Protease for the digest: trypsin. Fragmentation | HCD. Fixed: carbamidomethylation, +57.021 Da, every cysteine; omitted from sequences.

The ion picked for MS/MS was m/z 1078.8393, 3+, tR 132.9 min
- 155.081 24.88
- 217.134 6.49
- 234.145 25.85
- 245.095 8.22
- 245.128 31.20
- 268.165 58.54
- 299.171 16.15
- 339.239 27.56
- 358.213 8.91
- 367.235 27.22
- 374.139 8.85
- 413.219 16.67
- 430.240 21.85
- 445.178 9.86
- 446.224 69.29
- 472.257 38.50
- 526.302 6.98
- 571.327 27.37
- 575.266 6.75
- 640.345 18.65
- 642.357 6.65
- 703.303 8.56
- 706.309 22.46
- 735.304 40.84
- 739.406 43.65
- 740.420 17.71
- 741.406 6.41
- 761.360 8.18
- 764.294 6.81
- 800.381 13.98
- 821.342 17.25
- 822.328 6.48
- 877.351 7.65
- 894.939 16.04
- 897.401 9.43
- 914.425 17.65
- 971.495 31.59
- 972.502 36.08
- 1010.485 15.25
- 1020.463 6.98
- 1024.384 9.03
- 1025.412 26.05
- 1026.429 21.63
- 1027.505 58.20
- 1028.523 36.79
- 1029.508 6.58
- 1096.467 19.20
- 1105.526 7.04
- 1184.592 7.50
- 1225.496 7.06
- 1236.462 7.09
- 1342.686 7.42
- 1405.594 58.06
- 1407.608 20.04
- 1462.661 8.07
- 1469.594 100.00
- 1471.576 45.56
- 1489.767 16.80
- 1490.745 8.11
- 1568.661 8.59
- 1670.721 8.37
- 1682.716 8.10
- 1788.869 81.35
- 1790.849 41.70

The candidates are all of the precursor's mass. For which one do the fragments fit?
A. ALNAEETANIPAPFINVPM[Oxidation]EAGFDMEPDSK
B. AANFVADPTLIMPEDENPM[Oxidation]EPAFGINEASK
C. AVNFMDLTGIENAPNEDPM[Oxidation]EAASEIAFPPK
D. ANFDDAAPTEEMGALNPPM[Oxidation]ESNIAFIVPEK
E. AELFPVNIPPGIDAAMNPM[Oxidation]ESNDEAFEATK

A (ALNAEETANIPAPFINVPM[Oxidation]EAGFDMEPDSK).

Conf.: 99%
Labelled peaks: 234.15 y2, 446.22 y4, 575.27 y5, 706.31 y6, 821.34 y7, 1025.41 y9, 1096.47 y10, 1225.50 y11, 1469.59 y13, 735.30 y13++, 1568.66 y14, 1682.72 y15, 1020.46 y18++, 299.17 b3, 800.38 b8, 914.43 b9, 1027.51 b10, 1405.59 y13-CH4SO, 703.30 y13-CH4SO++, 897.40 b9-NH3, 1010.49 b10-NH3, 358.21 PFI internal, 374.14 PM[Oxidation]E internal, 413.22 PAPF internal, 445.18 PM[Oxidation]EA internal, 472.26 PFIN internal, 526.30 PAPFI internal, 571.33 PFINV internal, 640.35 PAPFIN internal